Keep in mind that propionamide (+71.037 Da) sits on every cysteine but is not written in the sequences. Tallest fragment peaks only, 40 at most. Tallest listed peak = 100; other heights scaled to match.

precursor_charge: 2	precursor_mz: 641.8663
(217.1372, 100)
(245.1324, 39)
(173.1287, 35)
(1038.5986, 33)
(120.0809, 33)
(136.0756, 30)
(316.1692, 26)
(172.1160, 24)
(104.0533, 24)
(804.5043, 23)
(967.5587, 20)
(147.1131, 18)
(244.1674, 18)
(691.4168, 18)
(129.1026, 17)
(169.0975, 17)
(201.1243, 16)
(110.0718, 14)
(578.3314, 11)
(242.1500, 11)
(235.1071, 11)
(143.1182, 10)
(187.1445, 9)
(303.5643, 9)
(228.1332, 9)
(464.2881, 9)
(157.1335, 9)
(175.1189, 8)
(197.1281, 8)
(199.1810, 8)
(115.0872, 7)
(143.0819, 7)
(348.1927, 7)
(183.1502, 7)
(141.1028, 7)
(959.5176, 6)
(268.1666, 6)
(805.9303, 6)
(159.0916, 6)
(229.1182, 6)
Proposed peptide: MLAYLINGFIK
Confidence in the match: high, 99%
Mods: none | Calculated mass: 1281.7155 Da | Share of listed intensity explained: 62% | Protein match: VPS35 endosomal protein-sorting factor-like (VPS35L, A0ABI0NJF3) | Residues: 632-642 | Observed mass: 1281.718 Da | Residues the ladder does not order: M1-L2, G8-I10
Explained peaks: imm M 104.0533; imm F 120.0809; y1-H2O 129.1026; imm Y 136.0756; y1 147.1131; a2 217.1372; int(IN) 228.1332; int(AY) 235.1071; b2 245.1324; b3 316.1692; int(LAY) 348.1927; y4 464.2881; y5 578.3314; y6 691.4168; y7 804.5043; y8 967.5587; y9 1038.5986

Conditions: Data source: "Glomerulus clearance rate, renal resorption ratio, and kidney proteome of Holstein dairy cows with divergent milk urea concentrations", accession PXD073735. Sample source (organism): Bos taurus. Experimental condition: strain: German Holstein; material: kidney cortex and medulla; medium: total mixed ration, 15% crude protein. Proteolysis: trypsin. The measurements were made on Q Exactive HF.